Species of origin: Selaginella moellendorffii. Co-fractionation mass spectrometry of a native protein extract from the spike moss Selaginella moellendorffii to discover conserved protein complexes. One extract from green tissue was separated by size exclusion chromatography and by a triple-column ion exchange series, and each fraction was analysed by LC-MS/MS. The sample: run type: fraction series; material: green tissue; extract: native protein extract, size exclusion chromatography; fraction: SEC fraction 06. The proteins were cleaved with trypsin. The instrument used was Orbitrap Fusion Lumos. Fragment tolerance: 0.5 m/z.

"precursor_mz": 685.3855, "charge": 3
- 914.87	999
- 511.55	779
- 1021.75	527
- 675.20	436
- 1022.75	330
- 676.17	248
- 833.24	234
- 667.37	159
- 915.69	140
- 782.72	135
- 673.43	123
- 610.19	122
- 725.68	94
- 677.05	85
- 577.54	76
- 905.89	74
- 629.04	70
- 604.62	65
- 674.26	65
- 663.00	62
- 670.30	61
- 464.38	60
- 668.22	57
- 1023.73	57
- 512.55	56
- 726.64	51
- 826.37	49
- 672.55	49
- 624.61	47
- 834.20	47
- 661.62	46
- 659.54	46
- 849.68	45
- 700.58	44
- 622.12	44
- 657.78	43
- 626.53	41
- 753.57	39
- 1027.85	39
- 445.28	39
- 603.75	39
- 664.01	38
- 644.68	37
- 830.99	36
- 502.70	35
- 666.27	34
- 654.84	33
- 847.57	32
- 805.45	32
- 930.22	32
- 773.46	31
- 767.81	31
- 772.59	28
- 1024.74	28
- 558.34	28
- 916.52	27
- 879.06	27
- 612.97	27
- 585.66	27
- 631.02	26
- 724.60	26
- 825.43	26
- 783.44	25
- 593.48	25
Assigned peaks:
| m/z | ion |
|---|---|
| 725.68 | y15^2+ |
| 782.72 | y16^2+ |
| 833.24 | y17^2+ |
| 914.87 | y18^2+ |
| 610.19 | y18^3+ |
| 847.57 | b8 |
Interpretation: LIYTNAGNALLALGSNAIHK [high, 90%]
Calculated mass: 2053.1320 Da | Precursor mass error: +1.3 ppm | Backbone bonds with an ion: 5 of 19 | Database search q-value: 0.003 | Precursor neutral mass: 2053.135 Da | Order not shown by the fragments: A6-N8, A9-K20